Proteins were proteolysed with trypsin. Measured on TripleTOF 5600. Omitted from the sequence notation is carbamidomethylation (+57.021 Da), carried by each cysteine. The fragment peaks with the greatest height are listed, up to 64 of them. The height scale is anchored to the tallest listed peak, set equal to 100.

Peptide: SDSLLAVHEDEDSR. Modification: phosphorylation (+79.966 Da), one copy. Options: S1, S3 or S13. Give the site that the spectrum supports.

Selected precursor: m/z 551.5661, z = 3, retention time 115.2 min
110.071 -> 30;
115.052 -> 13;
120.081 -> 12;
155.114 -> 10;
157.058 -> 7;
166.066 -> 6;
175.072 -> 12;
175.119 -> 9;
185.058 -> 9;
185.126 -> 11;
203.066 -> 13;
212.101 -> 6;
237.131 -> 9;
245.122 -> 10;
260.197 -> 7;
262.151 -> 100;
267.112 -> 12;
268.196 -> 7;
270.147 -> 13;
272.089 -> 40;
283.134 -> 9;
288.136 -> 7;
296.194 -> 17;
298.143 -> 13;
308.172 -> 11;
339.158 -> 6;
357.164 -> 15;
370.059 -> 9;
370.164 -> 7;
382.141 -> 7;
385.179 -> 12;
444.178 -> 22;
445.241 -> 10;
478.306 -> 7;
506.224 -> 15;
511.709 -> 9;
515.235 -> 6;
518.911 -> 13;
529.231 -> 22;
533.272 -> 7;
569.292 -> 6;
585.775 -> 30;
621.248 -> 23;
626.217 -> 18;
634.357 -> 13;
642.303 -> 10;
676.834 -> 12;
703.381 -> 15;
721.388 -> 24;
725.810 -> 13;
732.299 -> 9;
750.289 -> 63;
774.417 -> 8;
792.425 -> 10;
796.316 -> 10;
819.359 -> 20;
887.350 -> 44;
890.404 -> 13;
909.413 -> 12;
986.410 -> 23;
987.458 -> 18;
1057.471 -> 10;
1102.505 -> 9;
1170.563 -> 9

Placement on S3 fits b2 at 203.066 and y12++ at 725.810; placement on S1 does not. Evidence: y2 at 262.151, y6 at 750.289 and y7 at 887.350. Fits S3. Does not fit S13. The site turns out to be S3: SDS[Phospho]LLAVHEDEDSR.

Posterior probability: 0.98
Fragment annotation: imm H (110.07); a2 (175.07); y1 (175.12); b2-H2O (185.06); b2 (203.07); y2-NH3 (245.12); y2 (262.15); b3-H3PO4 (272.09); internal AVH (308.17); b3 (370.06); b4-H3PO4 (385.18); y7++ (444.18); y4 (506.22); parent-H3PO4+++ (518.91); y9++ (529.23); b6-H3PO4 (569.29); y10++ (585.78); y5 (621.25); y11++ (642.30); y12-H3PO4++ (676.83); y12++ (725.81); y6 (750.29); y7 (887.35); y8 (986.41); y9 (1057.47)